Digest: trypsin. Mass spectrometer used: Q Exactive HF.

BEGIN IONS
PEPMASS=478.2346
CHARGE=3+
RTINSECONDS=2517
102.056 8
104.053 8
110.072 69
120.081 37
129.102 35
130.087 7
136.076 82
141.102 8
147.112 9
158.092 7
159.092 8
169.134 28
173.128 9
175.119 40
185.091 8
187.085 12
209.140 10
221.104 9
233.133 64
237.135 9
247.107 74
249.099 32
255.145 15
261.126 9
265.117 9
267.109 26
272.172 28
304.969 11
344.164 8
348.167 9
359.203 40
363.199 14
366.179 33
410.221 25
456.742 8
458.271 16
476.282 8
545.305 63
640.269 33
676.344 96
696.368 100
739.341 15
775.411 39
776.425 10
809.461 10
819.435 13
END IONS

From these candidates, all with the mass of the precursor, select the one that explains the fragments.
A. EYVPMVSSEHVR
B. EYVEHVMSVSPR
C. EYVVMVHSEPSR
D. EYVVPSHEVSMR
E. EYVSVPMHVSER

Option B: EYVEHVMSVSPR. How many b and y ions does each candidate match? 1 for A, 8 for B, 2 for C, 1 for D and 1 for E.

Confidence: 0.99
Fragment matches: 102.056 a1, 104.053 imm(M), 110.072 imm(H), 136.076 imm(Y), 158.092 y1-NH3, 175.119 y1, 185.091 int SP, 209.140 int HV-CO, 237.135 int HV, 249.099 int EH-H2O, 255.145 y2-NH3, 265.117 a2, 267.109 int EH, 272.172 y2, 348.167 int VEH-H2O, 359.203 y3, 366.179 int VEH, 456.742 y8 2+, 458.271 y4, 545.305 y5, 640.269 b5-H2O, 676.344 y6, 739.341 b6-H2O, 775.411 y7